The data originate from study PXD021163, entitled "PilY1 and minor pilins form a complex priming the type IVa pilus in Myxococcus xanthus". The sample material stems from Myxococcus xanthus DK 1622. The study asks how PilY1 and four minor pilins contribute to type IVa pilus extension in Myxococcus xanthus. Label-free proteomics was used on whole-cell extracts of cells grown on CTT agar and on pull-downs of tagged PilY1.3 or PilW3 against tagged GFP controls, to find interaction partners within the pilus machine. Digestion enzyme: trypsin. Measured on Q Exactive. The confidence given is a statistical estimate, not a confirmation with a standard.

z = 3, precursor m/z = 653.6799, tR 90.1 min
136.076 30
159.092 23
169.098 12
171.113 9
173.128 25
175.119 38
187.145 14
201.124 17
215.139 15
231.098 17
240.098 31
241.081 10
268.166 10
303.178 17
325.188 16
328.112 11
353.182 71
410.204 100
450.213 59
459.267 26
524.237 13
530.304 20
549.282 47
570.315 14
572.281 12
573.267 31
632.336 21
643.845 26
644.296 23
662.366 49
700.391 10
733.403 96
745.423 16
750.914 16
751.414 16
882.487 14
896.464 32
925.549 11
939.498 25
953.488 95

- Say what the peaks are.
  - 175.119: y1 +R
- 303.178: y2 +Q
- 632.336: y5 +SLE
- 745.423: y6 +L
- 882.487: y7 +H
- 939.498: y8 +G
- 570.315: y10^2 +SL
- 643.845: y11^2 +F
- 700.391: y12^2 +L
- 750.914: y13^2 +T
- 241.081: b2-H2O
- 328.112: b3-H2O
- 231.098: a2
- 751.414: y13^2 M+1

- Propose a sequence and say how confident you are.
  EESLTLFSLGHLSLEQR, 0.99

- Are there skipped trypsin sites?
  None present.

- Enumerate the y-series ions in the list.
  y1, y2, y5, y6, y7, y8, y10, y11, y12 and y13.

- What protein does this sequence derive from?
  Biosynthetic arginine decarboxylase (speA, Q1D8R4), residues 427 to 443.